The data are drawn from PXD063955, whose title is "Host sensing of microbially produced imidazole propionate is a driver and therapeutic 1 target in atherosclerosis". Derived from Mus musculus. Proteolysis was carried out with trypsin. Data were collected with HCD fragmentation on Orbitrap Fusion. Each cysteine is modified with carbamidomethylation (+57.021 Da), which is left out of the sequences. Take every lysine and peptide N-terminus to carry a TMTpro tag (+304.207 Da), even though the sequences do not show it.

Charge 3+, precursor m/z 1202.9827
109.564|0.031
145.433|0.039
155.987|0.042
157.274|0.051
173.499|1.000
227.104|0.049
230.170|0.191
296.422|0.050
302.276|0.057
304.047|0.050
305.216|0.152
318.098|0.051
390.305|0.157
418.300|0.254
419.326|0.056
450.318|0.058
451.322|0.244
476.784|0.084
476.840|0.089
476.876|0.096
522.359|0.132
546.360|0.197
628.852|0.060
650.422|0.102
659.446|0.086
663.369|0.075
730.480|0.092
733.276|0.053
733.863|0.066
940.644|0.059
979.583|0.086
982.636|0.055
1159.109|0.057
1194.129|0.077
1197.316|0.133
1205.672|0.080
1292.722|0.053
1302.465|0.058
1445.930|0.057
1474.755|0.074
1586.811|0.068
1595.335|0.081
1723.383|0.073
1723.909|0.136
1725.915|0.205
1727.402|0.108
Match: IQIASESSGIPERPCVLTGTPESIEQAK via the M+1 peak, probability 35%
Precursor neutral mass: 3605.926 Da (M+1 peak)
Assigned peaks:
109.564|0.031 = ?
145.433|0.039 = ?
155.987|0.042 = ?
157.274|0.051 = ?
173.499|1.000 = ?
227.104|0.049 = ?
230.170|0.191 = ?
296.422|0.050 = ?
302.276|0.057 = ?
304.047|0.050 = ?
305.216|0.152 = tag ion
318.098|0.051 = ?
390.305|0.157 = a1
418.300|0.254 = b1
419.326|0.056 = ?
450.318|0.058 = ?
451.322|0.244 = y1
476.784|0.084 = ?
476.840|0.089 = ?
476.876|0.096 = ?
522.359|0.132 = y2
546.360|0.197 = b2
628.852|0.060 = ?
650.422|0.102 = y3
659.446|0.086 = b3
663.369|0.075 = ?
730.480|0.092 = b4
733.276|0.053 = ?
733.863|0.066 = ?
940.644|0.059 = ?
979.583|0.086 = y6
982.636|0.055 = ?
1159.109|0.057 = ?
1194.129|0.077 = ?
1197.316|0.133 = ?
1205.672|0.080 = y8
1292.722|0.053 = ?
1302.465|0.058 = ?
1445.930|0.057 = ?
1474.755|0.074 = ?
1586.811|0.068 = ?
1595.335|0.081 = ?
1723.383|0.073 = ?
1723.909|0.136 = ?
1725.915|0.205 = ?
1727.402|0.108 = ?